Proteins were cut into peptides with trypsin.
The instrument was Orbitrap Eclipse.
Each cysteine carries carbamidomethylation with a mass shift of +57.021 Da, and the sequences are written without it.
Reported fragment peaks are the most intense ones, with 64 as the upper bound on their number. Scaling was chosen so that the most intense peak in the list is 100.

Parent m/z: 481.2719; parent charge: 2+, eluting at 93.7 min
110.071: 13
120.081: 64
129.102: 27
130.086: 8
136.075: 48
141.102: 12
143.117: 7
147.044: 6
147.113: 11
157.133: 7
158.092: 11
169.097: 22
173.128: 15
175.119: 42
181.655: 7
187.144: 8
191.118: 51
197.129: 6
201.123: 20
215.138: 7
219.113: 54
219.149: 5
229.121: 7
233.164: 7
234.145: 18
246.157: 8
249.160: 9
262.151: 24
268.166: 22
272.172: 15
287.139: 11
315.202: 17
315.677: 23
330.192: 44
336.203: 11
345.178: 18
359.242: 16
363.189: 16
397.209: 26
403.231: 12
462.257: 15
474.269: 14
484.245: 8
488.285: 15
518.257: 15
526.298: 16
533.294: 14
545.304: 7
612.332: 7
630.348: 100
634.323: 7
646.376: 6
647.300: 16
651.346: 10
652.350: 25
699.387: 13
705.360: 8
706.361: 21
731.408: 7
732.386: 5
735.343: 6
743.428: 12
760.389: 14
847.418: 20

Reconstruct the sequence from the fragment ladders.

Given a precursor m/z of 481.2719 and a charge of 2+, the neutral mass equals 960.529 Da.

We read the y series from the C-terminus, starting from water plus a proton (19.018):
y1 147.113: +128.095 = K
y2 234.145: +87.032 = S
y3 363.189: +129.044 = E
y4 462.257: +99.068 = V
y5 533.294: +71.037 = A
y6 630.348: +97.054 = P
y7 743.428: +113.080 = L/I
Gap from the last y ion to MH+: 218.11 = a gap that fits A + F (order open)

Putting the steps together: (218.11 Da)LPAVESK. This is not a full sequence. I and L are not distinguished.

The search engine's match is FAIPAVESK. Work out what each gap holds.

218.11 Da is FA, whose residues add up to 218.106.
Calculated mass 960.528 Da; observed 960.529 Da.

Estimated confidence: confident, 99%
Annotated peaks: 147.113: y1 | 234.145: y2 | 363.189: y3 | 462.257: y4 | 533.294: y5 | 630.348: y6 | 315.677: y6^2 | 743.428: y7 | 219.113: b2 | 129.102: y1-18 | 130.086: y1-17 | 345.178: y3-18 | 612.332: y6-18 | 191.118: a2 | 268.166: int PAV | 397.209: int PAVE | 120.081: Imm-F